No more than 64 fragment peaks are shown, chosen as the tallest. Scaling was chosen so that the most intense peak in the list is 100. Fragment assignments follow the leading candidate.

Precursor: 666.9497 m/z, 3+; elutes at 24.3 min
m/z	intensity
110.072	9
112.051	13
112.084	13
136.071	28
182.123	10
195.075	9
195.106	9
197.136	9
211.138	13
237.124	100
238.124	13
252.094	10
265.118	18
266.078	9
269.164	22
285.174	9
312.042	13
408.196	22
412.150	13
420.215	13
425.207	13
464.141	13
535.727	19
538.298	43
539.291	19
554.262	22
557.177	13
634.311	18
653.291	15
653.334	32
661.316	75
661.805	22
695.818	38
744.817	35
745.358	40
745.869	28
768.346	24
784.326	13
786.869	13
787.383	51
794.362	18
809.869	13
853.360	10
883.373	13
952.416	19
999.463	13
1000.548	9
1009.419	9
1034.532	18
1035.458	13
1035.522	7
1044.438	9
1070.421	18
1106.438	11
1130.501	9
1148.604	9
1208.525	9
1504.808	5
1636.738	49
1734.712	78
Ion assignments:
y3 +YSR	425.207
y4 +L	538.298
y5 +D	653.334
y6 +D	768.346
y7 +D	883.373
y11²⁺	661.316
y12²⁺ +S[Phospho]	744.817
y14 +M[Oxidation]V	1734.712
b2 +TY	265.118
b3 +M[Oxidation]	412.150
y3-NH3	408.196
y12-H3PO4²⁺	695.818
y13-H3PO4²⁺	745.358
y14-H3PO4	1636.738
a2	237.124
Top hit: TYM[Oxidation]VS[Phospho]PGRQDDDLYSR, secure
Mods: oxidation on M3 and phosphorylation on S5; Chemical formula: C80H124N23O33PS; Calculated monoisotopic mass: 1997.8190 Da; Precursor error: +4.1 ppm; Share of listed intensity explained: 48%; Bond coverage: 9 of 15

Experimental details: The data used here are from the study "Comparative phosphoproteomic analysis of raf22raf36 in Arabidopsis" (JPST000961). This one is from Arabidopsis thaliana. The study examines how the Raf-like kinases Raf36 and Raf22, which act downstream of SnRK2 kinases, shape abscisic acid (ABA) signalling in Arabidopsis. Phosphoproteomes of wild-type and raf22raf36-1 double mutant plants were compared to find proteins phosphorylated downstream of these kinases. The proteins underwent trypsin digestion. What were the spectra measured on? TripleTOF 5600.